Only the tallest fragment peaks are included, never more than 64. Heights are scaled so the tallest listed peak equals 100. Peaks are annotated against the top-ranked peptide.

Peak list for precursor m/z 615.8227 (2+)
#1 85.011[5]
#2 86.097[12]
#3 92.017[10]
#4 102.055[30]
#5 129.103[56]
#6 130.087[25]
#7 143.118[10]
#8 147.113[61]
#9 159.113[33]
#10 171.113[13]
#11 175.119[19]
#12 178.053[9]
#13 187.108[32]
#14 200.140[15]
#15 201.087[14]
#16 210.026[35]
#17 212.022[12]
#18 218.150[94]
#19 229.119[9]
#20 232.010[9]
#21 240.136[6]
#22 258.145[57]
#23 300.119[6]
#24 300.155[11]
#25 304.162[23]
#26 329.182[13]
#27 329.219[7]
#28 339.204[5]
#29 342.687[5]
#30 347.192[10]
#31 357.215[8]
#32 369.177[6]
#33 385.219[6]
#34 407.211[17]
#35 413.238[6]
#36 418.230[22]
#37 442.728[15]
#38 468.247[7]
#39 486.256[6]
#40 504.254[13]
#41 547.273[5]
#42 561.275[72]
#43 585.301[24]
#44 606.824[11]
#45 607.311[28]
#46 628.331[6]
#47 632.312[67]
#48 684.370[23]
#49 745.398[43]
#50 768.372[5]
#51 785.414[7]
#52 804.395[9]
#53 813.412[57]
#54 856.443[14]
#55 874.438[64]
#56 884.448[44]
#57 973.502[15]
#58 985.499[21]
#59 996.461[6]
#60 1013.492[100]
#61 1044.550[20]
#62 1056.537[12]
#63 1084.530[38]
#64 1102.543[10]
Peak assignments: 561.275 is y6, 632.312 is y7, 874.438 is y9, 258.145 is b3, 745.398 is y8, 159.113 is a2, 187.108 is b2, 102.055 is Imm-E, 607.311 is prec-NH3++, 1044.550 is y11, 175.119 is y1, 973.502 is y10, 504.254 is y5, 86.097 is Imm-L/I, 1056.537 is b12, 606.824 is prec-H2O++, 300.155 is int. AVE, 357.215 is b4, 468.247 is b5-H2O, 329.219 is a4, 486.256 is b5, 413.238 is int. AVEL, 240.136 is b3-H2O, 339.204 is b4-H2O
Candidate: SVAVELAGGGSQR (99%)
Modifications: none | Calculated monoisotopic mass: 1229.6364 Da | Mass error: -4.5 ppm | Explained intensity: 40% | Precursor neutral mass: 1229.631 Da
Probable co-eluting peptide: RVEAEVEAEAK (2+, m/z 615.82): 147.113 is y1, 218.150 is y2, 347.192 is y3, 385.219 is b3, 418.230 is y4, 547.273 is y5, 585.301 is b5, 684.370 is b6, 813.412 is b7, 884.448 is b8, 1013.492 is b9, 1084.530 is b10

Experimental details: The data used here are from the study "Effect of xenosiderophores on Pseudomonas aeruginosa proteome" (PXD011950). Taxon: Pseudomonas aeruginosa PAO1. Experimental condition: strain: PAO1; material: cell lysate; medium: iron-starvation medium. Peptides were generated by digestion with trypsin. MS used: Q Exactive.